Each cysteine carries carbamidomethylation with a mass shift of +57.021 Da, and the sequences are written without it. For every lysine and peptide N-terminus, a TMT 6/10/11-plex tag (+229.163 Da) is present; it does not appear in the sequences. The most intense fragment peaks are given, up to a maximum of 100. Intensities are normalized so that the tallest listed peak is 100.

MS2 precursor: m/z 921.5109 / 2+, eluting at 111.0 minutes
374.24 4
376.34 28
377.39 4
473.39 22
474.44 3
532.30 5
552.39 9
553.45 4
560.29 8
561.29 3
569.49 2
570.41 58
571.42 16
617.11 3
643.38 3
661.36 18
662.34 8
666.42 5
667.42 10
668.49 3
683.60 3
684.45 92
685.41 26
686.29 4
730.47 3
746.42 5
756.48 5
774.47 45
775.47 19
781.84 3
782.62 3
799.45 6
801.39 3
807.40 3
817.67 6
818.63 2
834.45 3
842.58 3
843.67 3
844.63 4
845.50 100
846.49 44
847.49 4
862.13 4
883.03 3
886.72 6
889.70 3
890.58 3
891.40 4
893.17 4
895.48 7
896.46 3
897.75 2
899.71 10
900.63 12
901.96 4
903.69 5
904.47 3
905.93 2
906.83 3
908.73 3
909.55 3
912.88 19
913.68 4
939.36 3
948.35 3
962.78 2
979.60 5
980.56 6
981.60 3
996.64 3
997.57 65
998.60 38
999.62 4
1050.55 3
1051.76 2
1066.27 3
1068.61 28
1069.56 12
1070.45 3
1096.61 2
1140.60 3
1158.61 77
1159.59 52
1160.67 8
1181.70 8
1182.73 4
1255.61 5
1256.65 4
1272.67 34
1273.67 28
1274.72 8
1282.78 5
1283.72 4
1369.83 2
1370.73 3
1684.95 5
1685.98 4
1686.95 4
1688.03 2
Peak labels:
y1 +K 376.34
y2 +P 473.39
y3 +P 570.41
y4 +N 684.45
y5 +D 799.45
y6 +T 900.63
y7 +P 997.57
y8 +A 1068.61
y9 +L 1181.70
y10 +T 1282.78
b2 +GS 374.24
b3 +W 560.29
b4 +T 661.36
b5 +L 774.47
b6 +A 845.50
b9 +PTD 1158.61
b10 +N 1272.67
b11 +P 1369.83
y3-18 552.39
y4-18 666.42
y4-17 667.42
y7-18 979.60
y7-17 980.56
y8-18 1050.55
b4-18 643.38
b5-18 756.48
b9-18 1140.60
b10-17 1255.61
a3 532.30
a5 746.42
y1 13C 377.39
y2 13C 474.44
b3 13C 561.29
y3 13C 571.42
b4 13C 662.34
y4-17 13C 668.49
y4 13C 685.41
b5 13C 775.47
b6 13C 846.49
y7-17 13C 981.60
y7 13C 998.60
y8 13C 1069.56
b9 13C 1159.59
y9 13C 1182.73
b10-17 13C 1256.65
b10 13C 1273.67
y10 13C 1283.72
Sequence: GSWTLAPTDNPPK, probability 0.99
Chemical formula: C78[13C]8H134N18[15N]2O24 | Theoretical neutral mass: 1841.0089 Da | Mass error: -0.9 ppm | Intensity explained: 82% | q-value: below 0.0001 | Protein: Docking protein 1 (DOK1, Q99704) | Position in protein: 122-134 | Neutral mass: 1841.007 Da

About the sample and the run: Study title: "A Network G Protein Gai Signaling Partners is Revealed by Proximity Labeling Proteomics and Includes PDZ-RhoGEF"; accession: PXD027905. Origin (species): Homo sapiens. The peptides come from proteins digested with trypsin. Acquisition: CID on Orbitrap Fusion. Fragments were measured at unit resolution, so match them within 0.5 m/z.